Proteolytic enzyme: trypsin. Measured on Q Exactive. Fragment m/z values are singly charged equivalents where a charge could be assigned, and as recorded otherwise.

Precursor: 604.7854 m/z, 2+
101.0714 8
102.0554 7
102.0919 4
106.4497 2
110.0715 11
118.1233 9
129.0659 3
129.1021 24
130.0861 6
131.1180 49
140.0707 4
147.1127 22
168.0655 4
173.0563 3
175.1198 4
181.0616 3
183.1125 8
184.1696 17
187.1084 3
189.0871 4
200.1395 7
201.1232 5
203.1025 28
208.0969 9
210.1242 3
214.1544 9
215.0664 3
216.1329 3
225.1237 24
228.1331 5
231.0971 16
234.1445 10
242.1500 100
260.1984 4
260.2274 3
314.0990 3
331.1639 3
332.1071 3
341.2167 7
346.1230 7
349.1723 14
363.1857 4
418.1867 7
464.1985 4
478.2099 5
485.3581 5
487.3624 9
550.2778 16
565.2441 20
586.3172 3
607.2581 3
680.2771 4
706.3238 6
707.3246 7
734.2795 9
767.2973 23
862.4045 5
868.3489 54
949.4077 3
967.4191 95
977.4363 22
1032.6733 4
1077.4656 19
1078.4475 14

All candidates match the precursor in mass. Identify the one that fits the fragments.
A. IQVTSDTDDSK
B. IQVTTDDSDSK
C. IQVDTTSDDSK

Answer: A
How many b and y ions match? 11 for A, 8 for B and 8 for C.

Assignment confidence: 0.99
Ions assigned: imm. Q (101.0714) | y1-H2O (129.1021) | y1-NH3 (130.0861) | y1 (147.1127) | internal VT-H2O (183.1125) | internal TS (189.0871) | internal QV-CO (200.1395) | internal VT (201.1232) | a2 (214.1544) | y2-H2O (216.1329) | b2-NH3 (225.1237) | internal QV (228.1331) | y2 (234.1445) | b2 (242.1500) | internal DTD-H2O (314.0990) | y3-H2O (331.1639) | internal DTD (332.1071) | b3 (341.2167) | y3 (349.1723) | y4 (464.1985) | y5 (565.2441) | y6 (680.2771) | y7 (767.2973) | y8 (868.3489) | y9-H2O (949.4077) | y9 (967.4191) | y10-H2O (1077.4656) | y10-NH3 (1078.4475)